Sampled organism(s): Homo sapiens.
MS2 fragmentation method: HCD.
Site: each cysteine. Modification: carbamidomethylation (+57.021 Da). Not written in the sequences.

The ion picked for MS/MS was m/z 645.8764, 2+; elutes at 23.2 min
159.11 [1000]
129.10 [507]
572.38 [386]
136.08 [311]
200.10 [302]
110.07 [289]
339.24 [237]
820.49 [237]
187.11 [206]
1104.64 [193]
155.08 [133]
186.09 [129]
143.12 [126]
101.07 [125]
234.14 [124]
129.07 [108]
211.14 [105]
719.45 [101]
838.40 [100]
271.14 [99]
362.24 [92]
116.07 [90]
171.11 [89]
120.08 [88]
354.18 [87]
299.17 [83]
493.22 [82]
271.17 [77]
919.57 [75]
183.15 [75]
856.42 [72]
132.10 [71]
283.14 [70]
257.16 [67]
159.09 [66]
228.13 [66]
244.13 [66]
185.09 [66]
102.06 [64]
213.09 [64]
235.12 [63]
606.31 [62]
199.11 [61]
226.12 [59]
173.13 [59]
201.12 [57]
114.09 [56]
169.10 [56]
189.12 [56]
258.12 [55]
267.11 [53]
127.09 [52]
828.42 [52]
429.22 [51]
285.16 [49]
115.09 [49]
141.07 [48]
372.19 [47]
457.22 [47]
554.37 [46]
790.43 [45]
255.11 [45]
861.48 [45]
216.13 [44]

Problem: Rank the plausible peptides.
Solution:
  SVGGAVTFPLKSK: 99%

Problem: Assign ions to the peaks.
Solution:
234.14: y2+
362.24: y3+
572.38: y5+
820.49: y7+
919.57: y8+
1104.64: y11+
187.11: b2+
244.13: b3+
372.19: b5+
129.10: y1-H2O+
554.37: y5-H2O+
169.10: b2-H2O+
226.12: b3-H2O+
283.14: b4-H2O+
354.18: b5-H2O+
159.11: a2+
216.13: a3+
186.09: internal-GGA
228.13: internal-GAV
285.16: internal-VGGA
339.24: internal-PLK
120.08: F immonium

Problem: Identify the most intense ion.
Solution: The ion a2+ gives the peak at m/z 159.11; it corresponds to the first 2 residues (SV), charge 1+, minus CO.